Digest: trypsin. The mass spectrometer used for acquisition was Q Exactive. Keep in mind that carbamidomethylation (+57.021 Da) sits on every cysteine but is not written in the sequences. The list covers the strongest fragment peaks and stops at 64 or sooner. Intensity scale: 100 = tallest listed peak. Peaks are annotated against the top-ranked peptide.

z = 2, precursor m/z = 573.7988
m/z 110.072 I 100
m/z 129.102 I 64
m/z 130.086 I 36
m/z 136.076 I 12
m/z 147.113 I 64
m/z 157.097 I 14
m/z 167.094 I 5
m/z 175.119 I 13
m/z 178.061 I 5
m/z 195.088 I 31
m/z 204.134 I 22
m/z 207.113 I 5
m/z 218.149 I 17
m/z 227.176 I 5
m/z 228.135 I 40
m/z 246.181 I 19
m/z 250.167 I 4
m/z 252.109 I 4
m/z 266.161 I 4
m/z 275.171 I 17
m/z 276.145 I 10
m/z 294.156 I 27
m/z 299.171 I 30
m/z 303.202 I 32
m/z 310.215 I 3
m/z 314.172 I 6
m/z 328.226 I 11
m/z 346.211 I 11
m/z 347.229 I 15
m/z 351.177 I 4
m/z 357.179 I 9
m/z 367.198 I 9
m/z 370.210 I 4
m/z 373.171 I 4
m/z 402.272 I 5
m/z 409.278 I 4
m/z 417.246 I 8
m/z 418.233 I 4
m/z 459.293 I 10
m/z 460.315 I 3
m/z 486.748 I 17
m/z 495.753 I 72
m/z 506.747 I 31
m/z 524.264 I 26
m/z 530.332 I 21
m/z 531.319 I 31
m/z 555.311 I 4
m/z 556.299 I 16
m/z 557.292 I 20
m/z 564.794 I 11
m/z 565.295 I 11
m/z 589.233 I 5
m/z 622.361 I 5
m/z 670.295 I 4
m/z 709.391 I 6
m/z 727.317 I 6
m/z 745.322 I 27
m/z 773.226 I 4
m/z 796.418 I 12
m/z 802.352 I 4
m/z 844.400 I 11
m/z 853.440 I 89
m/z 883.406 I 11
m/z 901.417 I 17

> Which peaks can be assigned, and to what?
mz,ion
147.11,y1
246.18,y2
303.20,y3
402.27,y4
459.29,y5
622.36,y6
709.39,y7
796.42,y8
853.44,y9
495.75,y10++
524.26,y11++
157.10,b2
294.16,b3
351.18,b4
745.32,b8
373.17,b8++
844.40,b9
901.42,b10
130.09,y1-NH3
486.75,y10-H2O++
276.15,b3-H2O
670.30,b7-H2O
727.32,b8-H2O
883.41,b10-H2O
129.10,a2
266.16,a3
564.79,precursor-H2O++
167.09,internal GH-CO
195.09,internal GH
252.11,internal GHG
110.07,immonium H
136.08,immonium Y
565.30,precursor-H2O++ iso1

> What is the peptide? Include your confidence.
VGHGSSYGVGVK
Posterior probability: 0.99